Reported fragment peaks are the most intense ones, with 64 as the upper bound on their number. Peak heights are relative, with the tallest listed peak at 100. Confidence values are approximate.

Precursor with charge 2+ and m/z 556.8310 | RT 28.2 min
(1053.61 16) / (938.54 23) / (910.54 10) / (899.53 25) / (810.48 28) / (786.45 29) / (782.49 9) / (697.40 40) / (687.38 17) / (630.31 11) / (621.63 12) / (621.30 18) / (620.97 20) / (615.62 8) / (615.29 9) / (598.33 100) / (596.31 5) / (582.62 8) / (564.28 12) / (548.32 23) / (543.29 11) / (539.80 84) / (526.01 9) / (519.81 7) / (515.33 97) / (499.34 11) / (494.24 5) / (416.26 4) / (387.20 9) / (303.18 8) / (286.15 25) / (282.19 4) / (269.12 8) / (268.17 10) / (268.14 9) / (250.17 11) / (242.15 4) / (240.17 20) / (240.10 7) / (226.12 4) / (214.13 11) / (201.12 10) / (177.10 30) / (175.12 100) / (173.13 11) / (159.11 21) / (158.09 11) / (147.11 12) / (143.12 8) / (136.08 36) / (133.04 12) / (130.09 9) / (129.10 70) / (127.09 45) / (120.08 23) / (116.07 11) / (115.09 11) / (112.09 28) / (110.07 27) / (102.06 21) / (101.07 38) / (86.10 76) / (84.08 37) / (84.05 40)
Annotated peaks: y1 +R 175.12 | y2 +Q 303.18 | y3 +I 416.26 | y4 +V 515.33 | y6 +GD 687.38 | y7 +V 786.45 | y8 +L 899.53 | b1 +(cam)-R 214.13 | b5 598.33 | b6 +V 697.40 | b7 +I 810.48 | b8 +Q 938.54 | y1-NH3 158.09 | y2-NH3 286.15 | a7 782.49 | a8 910.54 | precursor-NH3++ 548.32 | internal IQ 242.15 | immonium Q-NH3 84.05 | immonium L/I 86.10 | immonium Q 101.07 | immonium R-NH3 112.09
Suggested sequence: (cam)-RLVGDVIQR (0.85); else something else (0.15)
Molecular formula: C47H85N17O14; Mass error: +1.1 ppm; Bonds covered: 7 of 8; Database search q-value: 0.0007; Neutral mass: 1111.647 Da; Order not shown by the fragments: G4-D5

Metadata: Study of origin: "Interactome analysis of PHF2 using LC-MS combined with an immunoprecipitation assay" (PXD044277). Sampled organism(s): Homo sapiens. Recorded for this sample: strain: HepG2; material: cells; genotype: overexpression of Flag/SBP-tagged PHF2; extract: anti-Flag affinity pull-down; treatment: bait: Flag/SBP-PHF2. Proteins were digested with trypsin. Measured on Q Exactive (HCD).